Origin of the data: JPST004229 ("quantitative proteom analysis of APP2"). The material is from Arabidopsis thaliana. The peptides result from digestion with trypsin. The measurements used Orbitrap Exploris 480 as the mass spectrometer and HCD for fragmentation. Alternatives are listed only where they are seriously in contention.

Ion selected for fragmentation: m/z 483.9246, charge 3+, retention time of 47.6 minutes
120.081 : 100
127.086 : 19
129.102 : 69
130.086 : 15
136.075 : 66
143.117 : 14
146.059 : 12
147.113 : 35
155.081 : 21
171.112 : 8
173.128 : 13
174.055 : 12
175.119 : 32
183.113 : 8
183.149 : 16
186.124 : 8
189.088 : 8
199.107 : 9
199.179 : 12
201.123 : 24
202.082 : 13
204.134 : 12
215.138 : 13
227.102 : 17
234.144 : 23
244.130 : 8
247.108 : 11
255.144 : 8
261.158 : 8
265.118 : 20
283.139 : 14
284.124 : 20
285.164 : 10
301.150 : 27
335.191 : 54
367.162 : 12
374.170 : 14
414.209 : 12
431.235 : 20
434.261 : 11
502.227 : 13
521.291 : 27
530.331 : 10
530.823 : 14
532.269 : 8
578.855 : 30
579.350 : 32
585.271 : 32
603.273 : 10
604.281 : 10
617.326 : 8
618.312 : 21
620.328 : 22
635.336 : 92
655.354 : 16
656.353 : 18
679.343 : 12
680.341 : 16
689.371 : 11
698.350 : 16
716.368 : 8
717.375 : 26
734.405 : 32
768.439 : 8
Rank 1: GPEFATIVNSVTSK
Probability: 99%
Modified residues: none; Chemical formula: C64H104N16O22; Error: +0.6 ppm; Backbone bonds with an ion: 11 of 13; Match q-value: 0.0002; Organism: Arabidopsis thaliana
Assigned peaks: 147.113 y1; 234.144 y2; 335.191 y3; 434.261 y4; 521.291 y5; 635.336 y6; 734.405 y7; 155.081 b2; 284.124 b3; 502.227 b5; 603.273 b6; 716.368 b7; 129.102 y1-H2O; 130.086 y1-NH3; 617.326 y6-H2O; 618.312 y6-NH3; 717.375 y7-NH3; 585.271 b6-H2O; 698.350 b7-H2O; 127.086 a2; 173.128 int(VT-CO); 183.113 int(VT-H2O); 189.088 int(TS); 199.107 int(PE-CO); 201.123 int(VT); 202.082 int(NS); 215.138 int(TI); 227.102 int(PE); 283.139 int(VNS-H2O); 301.150 int(VNS); 374.170 int(PEF); 120.081 Imm-F